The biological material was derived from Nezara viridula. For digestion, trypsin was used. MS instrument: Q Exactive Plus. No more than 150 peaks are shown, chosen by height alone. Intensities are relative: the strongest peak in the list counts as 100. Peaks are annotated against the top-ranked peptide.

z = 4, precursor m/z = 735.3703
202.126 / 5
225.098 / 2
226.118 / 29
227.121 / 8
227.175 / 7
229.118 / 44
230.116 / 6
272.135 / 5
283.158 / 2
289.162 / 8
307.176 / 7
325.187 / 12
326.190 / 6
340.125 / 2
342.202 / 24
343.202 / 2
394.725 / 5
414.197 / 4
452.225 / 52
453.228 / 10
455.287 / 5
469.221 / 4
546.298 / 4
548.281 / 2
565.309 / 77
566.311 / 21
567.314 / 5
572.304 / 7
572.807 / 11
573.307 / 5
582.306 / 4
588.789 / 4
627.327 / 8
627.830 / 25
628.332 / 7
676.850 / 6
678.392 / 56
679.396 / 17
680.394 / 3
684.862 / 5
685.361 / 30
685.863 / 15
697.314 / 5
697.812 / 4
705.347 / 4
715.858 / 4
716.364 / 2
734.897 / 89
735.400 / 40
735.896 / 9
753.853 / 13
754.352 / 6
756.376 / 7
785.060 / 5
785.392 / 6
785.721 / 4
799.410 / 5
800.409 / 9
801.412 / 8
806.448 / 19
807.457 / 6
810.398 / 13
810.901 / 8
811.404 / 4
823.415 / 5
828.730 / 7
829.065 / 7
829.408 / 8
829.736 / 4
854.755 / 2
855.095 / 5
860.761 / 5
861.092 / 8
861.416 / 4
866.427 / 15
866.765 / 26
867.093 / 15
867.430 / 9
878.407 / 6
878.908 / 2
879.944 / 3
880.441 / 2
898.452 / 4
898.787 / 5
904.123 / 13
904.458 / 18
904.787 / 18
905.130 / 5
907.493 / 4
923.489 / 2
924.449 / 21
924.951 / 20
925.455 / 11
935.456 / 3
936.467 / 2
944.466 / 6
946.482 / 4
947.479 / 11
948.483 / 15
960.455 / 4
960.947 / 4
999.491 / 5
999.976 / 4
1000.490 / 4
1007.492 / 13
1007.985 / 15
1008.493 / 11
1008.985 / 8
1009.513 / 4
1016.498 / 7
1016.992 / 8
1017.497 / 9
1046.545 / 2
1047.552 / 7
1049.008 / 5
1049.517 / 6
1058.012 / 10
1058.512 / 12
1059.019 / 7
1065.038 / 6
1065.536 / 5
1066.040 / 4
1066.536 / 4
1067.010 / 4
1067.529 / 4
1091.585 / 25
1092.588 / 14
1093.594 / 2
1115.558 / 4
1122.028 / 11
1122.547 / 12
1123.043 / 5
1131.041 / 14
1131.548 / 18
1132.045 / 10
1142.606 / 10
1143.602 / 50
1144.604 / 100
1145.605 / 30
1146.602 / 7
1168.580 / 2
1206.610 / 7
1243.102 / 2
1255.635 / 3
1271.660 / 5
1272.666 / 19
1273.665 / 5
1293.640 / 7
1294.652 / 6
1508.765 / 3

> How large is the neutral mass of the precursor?
2937.452 Da, calculated as (m/z − 1.00728) × 4.

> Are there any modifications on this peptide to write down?
None to report.

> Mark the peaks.
225.10 (internal SH); 227.18 (internal LI); 229.12 (b2); 272.14 (y2-NH3); 283.16 (y4²⁺); 289.16 (y2); 340.13 (internal HSD); 342.20 (b3); 343.20 (b3 13C); 414.20 (internal PSTQ); 452.23 (y3); 453.23 (y3 13C); 455.29 (b4); 469.22 (internal LMSH); 546.30 (y9²⁺); 548.28 (y4-NH3); 565.31 (y4); 566.31 (y4 13C); 567.31 (y4 13C2); 678.39 (y5); 679.40 (y5 13C); 680.39 (y5 13C2); 715.86 (y12²⁺); 716.36 (y12²⁺ 13C); 785.06 (y20³⁺); 785.39 (y20³⁺ 13C); 785.72 (y20³⁺ 13C2); 806.45 (y6); 807.46 (y6 13C); 823.42 (b14²⁺); 828.73 (y21³⁺); 829.07 (y21³⁺ 13C); 866.43 (y22³⁺); 866.77 (y22³⁺ 13C); 867.09 (y22³⁺ 13C2); 867.43 (y22³⁺ 13C3); 879.94 (y15²⁺); 880.44 (y15²⁺ 13C); 904.12 (y23³⁺); 904.46 (y23³⁺ 13C); 904.79 (y23³⁺ 13C2); 907.49 (y7); 923.49 (b8); 924.45 (b16²⁺); 924.95 (b16²⁺ 13C); 925.46 (b16²⁺ 13C2); 935.46 (y16-H2O²⁺); 944.47 (y16²⁺); 999.49 (y17-H2O²⁺); 999.98 (y17-NH3²⁺); 1007.49 (b18-H2O²⁺); 1007.99 (b18-H2O²⁺ 13C); 1008.49 (b18-H2O²⁺ 13C2); 1016.50 (b18²⁺); 1016.99 (b18²⁺ 13C); 1017.50 (b18²⁺ 13C2); 1058.01 (b19-H2O²⁺); 1058.51 (b19-H2O²⁺ 13C); 1059.02 (b19-H2O²⁺ 13C2); 1065.04 (y18²⁺); 1067.01 (b19²⁺); 1091.59 (y9); 1092.59 (y9 13C); 1093.59 (y9 13C2); 1122.03 (b20-H2O²⁺); 1122.55 (b20-NH3²⁺); 1123.04 (b20-NH3²⁺ 13C); 1131.04 (b20²⁺); 1131.55 (b20²⁺ 13C); 1132.05 (b20²⁺ 13C2); 1168.58 (y20-NH3²⁺); 1206.61 (y10); 1293.64 (y11); 1294.65 (y11 13C); 1508.77 (b13)

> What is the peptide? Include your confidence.
1. DLILMSHLQESIQHSDPSTQILYNR - 0.99
Probable co-eluting peptide: VPQPVFSFYLNR (2+, m/z 733.89): 325.19 (b3); 799.41 (y6); 946.48 (y7); 1065.54 (b9)